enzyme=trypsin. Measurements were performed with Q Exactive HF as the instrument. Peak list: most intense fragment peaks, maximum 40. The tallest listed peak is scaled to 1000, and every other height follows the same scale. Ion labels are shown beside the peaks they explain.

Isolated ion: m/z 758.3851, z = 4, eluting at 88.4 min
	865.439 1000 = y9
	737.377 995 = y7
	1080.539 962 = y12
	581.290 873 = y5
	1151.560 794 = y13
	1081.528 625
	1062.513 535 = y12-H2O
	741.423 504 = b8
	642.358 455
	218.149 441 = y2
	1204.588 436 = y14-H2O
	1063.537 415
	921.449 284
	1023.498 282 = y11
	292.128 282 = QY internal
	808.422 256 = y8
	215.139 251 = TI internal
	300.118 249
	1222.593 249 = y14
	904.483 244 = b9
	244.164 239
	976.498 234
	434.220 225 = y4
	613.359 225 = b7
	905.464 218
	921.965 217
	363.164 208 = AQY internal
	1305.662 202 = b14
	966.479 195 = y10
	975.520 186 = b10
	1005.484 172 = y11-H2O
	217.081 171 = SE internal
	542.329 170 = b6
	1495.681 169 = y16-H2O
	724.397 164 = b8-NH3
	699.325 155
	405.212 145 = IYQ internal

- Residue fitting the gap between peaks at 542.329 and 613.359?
  Subtraction gives 71.030, which matches the residue mass of alanine (A) (71.037).

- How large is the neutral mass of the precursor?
  Subtract 1.00728 from the m/z and multiply the result by 4: 3029.511 Da.

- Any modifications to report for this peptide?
  None to report.

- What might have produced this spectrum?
  GKTIAAAQYASGADVIYQAAGGTGAGVFSEAK
Assignment confidence: almost certain, 99%

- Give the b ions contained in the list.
  b6, b7, b8, b9, b10 and b14.

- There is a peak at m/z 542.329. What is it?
  The ion observed at m/z 542.329 is b6. It represents the first 6 residues (GKTIAA), charge 1+.

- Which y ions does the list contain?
  y2, y4, y5, y7, y8, y9, y10, y11, y12, y13 and y14.

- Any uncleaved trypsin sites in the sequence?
  Yes: after K2 (1 in all).